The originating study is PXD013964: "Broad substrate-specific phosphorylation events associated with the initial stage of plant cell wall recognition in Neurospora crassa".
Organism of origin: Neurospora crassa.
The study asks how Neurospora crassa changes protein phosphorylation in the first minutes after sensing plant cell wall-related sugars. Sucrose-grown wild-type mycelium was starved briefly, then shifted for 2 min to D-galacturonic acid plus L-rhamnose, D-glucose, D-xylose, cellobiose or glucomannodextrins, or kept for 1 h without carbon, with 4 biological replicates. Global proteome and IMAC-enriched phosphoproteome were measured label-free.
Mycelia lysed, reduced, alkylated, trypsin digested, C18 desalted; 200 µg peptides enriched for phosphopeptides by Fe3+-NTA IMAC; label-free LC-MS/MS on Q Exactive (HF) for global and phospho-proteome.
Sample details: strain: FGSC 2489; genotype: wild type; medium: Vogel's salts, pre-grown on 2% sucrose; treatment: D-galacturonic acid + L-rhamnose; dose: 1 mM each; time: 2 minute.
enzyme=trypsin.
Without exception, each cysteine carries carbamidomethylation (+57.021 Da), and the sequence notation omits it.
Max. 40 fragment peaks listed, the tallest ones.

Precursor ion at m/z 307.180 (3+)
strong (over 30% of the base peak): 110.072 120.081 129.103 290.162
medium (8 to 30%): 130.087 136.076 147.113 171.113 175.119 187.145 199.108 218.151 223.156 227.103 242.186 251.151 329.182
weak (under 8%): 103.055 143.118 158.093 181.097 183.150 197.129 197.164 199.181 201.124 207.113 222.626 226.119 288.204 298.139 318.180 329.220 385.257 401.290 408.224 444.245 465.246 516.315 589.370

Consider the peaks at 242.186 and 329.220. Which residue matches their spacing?
The gap equals 87.034 and corresponds to serine (S), which has a residue mass of 87.032.

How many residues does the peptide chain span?
8 residues in total.

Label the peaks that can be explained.
147.113 [y1 +K] | 218.151 [y2 +A] | 444.245 [y4 +PE] | 222.626 [y4++] | 242.186 [b2 +KL] | 329.220 [b3 +S] | 129.103 [y1-H2O] | 130.087 [y1-NH3] | 201.124 [y2-NH3] | 329.182 [y3-H2O] | 298.139 [int. PEA] | 120.081 [Imm-F]

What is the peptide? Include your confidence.
KLSFPEAK [99%]

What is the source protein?
Lactoylglutathione lyase (NCU04815, Q7S6M0), residues 76 to 83.